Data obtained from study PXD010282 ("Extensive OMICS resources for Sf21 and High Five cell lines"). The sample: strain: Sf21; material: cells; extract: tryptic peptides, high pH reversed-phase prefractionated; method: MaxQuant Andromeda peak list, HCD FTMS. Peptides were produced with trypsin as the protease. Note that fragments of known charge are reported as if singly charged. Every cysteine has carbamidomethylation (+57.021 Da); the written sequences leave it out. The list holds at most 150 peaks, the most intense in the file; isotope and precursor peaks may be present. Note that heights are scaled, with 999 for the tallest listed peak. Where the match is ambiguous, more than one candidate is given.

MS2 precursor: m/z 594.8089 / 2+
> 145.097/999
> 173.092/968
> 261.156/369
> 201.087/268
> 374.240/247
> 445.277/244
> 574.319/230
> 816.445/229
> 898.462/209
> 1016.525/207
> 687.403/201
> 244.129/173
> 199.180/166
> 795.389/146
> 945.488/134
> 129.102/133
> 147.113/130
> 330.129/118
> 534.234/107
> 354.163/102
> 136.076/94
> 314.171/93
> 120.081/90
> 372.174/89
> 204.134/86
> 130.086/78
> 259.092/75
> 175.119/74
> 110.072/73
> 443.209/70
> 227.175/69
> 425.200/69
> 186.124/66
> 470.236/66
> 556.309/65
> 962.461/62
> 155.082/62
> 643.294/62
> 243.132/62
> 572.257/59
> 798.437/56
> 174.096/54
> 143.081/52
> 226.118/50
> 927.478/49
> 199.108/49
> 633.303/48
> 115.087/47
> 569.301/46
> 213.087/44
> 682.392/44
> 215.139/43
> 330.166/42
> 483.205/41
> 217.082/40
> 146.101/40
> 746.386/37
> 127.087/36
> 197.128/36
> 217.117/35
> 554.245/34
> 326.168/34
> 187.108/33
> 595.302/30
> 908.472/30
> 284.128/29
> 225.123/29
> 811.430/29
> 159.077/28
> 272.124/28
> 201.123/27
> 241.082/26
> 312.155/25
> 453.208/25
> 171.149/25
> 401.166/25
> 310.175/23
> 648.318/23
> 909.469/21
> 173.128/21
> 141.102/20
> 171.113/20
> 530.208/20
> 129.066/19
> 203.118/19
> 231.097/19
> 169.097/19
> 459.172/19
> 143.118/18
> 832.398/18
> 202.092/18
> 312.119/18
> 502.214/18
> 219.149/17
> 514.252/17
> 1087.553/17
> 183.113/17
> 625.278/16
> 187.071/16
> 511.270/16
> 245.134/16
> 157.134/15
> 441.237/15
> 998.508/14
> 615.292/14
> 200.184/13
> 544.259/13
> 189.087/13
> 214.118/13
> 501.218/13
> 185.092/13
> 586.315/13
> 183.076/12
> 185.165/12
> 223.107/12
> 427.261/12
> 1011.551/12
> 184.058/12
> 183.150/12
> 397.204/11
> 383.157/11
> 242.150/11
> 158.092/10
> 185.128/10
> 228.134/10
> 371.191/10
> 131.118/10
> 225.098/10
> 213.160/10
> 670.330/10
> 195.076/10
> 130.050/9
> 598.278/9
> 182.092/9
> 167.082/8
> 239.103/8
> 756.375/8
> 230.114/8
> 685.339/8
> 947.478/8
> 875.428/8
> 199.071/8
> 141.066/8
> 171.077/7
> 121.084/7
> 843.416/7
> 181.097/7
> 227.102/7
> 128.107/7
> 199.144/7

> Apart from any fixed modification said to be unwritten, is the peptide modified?
No reportable modification.

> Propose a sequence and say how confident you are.
TAAEEIEALGGK (very strong)

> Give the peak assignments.
115.087 [AA-28 internal] | 129.102 [y1-18] | 130.086 [y1-17] | 143.081 [AA internal] | 143.118 [LG-28 internal] | 145.097 [a2] | 146.101 [a2 isotope] | 147.113 [y1] | 155.082 [b2-18] | 157.134 [AL-28 internal] | 171.113 [LG internal] | 173.092 [b2] | 174.096 [b2 isotope] | 183.076 [AE-18 internal] | 185.128 [AL internal] | 186.124 [y2-18] | 187.108 [y2-17] | 201.087 [AE internal] | 202.092 [AE internal isotope] | 204.134 [y2] | 215.139 [EI-28 internal] | 225.123 [EI-18 internal] | 226.118 [b3-18] | 228.134 [LGG internal] | 231.097 [EE-28 internal] | 241.082 [EE-18 internal] | 242.150 [ALG internal] | 243.132 [EI internal] | 244.129 [b3] | 245.134 [b3 isotope] | 259.092 [EE internal] | 261.156 [y3] | 272.124 [AAE internal] | 312.119 [AEE-18 internal] | 314.171 [IEA internal] | 330.129 [AEE internal] | 354.163 [EEI-18 internal] | 371.191 [EALG internal] | 372.174 [EEI internal] | 374.240 [y4] | 401.166 [AAEE internal] | 445.277 [y5] | 501.218 [EEIE internal] | 502.214 [b5] | 556.309 [y6-18] | 574.319 [y6] | 615.292 [b6] | 687.403 [y7] | 798.437 [y8-18] | 816.445 [y8] | 927.478 [y9-18] | 945.488 [y9] | 998.508 [y10-18] | 1016.525 [y10] | 1087.553 [y11]

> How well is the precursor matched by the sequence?
The calculated m/z comes out at 594.8090, for an error of -0.1 ppm.

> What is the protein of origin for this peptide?
Hydroxysteroid dehydrogenase-like protein 2 (LOC118264668, A0A2H1V6V2, Spodoptera frugiperda), residues 58 to 69; it is shared, with other genes numbering 1.

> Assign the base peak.
m/z 145.097 is identified as a2, representing the first 2 residues (TA), charge 1+, minus CO.